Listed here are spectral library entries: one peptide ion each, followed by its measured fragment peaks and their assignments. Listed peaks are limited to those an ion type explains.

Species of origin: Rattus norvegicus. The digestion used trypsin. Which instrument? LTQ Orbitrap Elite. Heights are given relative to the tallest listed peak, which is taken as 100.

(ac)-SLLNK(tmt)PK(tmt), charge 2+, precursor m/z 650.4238
225.123 26 b2-H2O+
227.175 1 internal LL
228.134 2 internal LN
230.170 98 intact tag
243.134 10 b2+
328.222 2 a3+
356.218 8 b3+
376.276 18 y1+
455.317 5 y2-H2O+
464.305 2 y4-NH3++
472.310 6 internal NK(tmt)
472.818 15 y4++
473.328 100 y2+
529.360 17 y5++
585.396 3 internal LNK(tmt)
585.902 8 y6++
641.417 7 prec-H2O++
641.912 16 prec-NH3++
799.524 17 a5+
827.519 33 b5+
830.587 7 y3+
924.580 1 b6+
927.603 2 y4-NH3+
944.629 16 y4+
1057.714 4 y5+
Confidence in the match: confident

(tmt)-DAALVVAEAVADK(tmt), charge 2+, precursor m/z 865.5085
230.170 92 intact tag
345.197 42 b1+
359.249 10 y1-NH3+
371.193 7 internal VAEA
376.276 94 y1+
388.240 12 a2+
416.234 33 b2+
487.272 70 b3+
491.306 18 y2+
562.340 38 y3+
572.365 14 a4+
600.355 100 b4+
661.415 21 y4+
671.433 11 a5+
699.424 88 b5+
732.454 18 y5+
798.492 39 b6+
861.500 22 y6+
869.544 22 b7+
932.526 55 y7+
998.591 27 b8+
1031.596 47 y8+
1069.630 24 b9+
1130.659 25 y9+
1168.696 20 b10+
Confidence in the match: confident

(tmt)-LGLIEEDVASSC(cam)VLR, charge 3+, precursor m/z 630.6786
102.055 32 imm E
175.119 31 y1+
227.066 19 internal ED-H2O
230.170 51 intact tag
245.076 11 internal ED
288.203 16 y2+
343.255 20 b1+
400.276 22 b2+
485.365 19 a3+
513.359 100 b3+
626.442 43 b4+
634.337 17 y5+
721.364 54 y6+
755.487 70 b5+
792.403 97 y7+
999.561 75 b7+
Confidence in the match: confident

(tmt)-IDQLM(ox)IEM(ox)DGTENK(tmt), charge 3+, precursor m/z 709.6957
102.055 8 imm E
230.170 100 intact tag
315.259 11 a1+
343.255 14 b1+
376.276 51 y1+
458.281 13 b2+
473.291 6 y2-NH3+
490.318 35 y2+
558.346 5 a3+
586.340 58 b3+
601.356 7 y3-H2O+
619.361 20 y3+
671.433 8 a4+
699.425 62 b4+
720.408 16 y4+
777.428 26 y5+
782.459 19 b5-CH4SO+
846.459 46 b5+
959.546 11 b6+
975.499 9 y7-CH4SO+
Confidence in the match: confident

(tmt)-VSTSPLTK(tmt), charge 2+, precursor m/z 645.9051
211.144 1 internal PL
230.170 100 intact tag
301.244 31 a1+
312.191 1 internal PLT
329.239 36 b1+
376.276 36 y1+
388.275 2 a2+
416.271 20 b2+
477.323 19 y2+
489.324 6 a3+
499.308 4 b3-H2O+
517.318 13 b3+
576.355 10 a4+
586.341 6 b4-H2O+
590.407 4 y3+
604.350 24 b4+
636.900 7 prec-H2O++
669.454 2 y4-H2O+
687.460 43 y4+
774.494 16 y5+
786.492 4 a6+
814.486 8 b6+
875.540 10 y6+
887.542 2 a7+
915.538 7 b7+
962.574 30 y7+
Confidence in the match: confident